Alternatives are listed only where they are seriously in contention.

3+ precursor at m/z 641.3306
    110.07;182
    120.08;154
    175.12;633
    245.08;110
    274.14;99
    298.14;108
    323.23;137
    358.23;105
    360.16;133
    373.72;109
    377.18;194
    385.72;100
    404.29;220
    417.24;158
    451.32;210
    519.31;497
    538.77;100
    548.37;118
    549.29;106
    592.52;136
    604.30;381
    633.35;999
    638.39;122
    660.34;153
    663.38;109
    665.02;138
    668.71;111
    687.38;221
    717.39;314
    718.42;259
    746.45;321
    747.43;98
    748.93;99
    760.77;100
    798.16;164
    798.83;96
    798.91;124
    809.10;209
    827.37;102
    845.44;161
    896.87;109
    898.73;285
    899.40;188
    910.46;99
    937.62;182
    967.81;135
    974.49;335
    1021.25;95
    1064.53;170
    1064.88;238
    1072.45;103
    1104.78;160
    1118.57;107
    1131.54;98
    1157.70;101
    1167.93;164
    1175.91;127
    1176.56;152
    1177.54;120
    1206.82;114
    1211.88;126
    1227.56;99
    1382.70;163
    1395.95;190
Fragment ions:
175.12 → y1
377.18 → y3
404.29 → b1
519.31 → b2
604.30 → y5
633.35 → b3
717.39 → y6
746.45 → b4
845.44 → y8
974.49 → y9
1176.56 → y11
Peptide: (+304.21)-VDNLSDEGALNISDR
Estimated probability: 99%
Modified residues: a TMTpro tag on the N-terminus
Chemical formula: C73[13C]7H133N21[15N]2O31
Calculated monoisotopic mass: 1920.9713 Da
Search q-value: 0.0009
Source protein: Protein transport protein Sec24A (SEC24A, O95486)
Residues: 949-963
Species: Homo sapiens

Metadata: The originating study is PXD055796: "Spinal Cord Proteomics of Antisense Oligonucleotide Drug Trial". Sample organism: Homo sapiens. Recorded for this sample: run type: fraction series; material: spinal cord tissue; extract: high-pH reversed-phase peptide fraction; fraction: 43. The peptides result from digestion with trypsin. Tandem mass spectra were obtained on Orbitrap Astral by means of HCD fragmentation.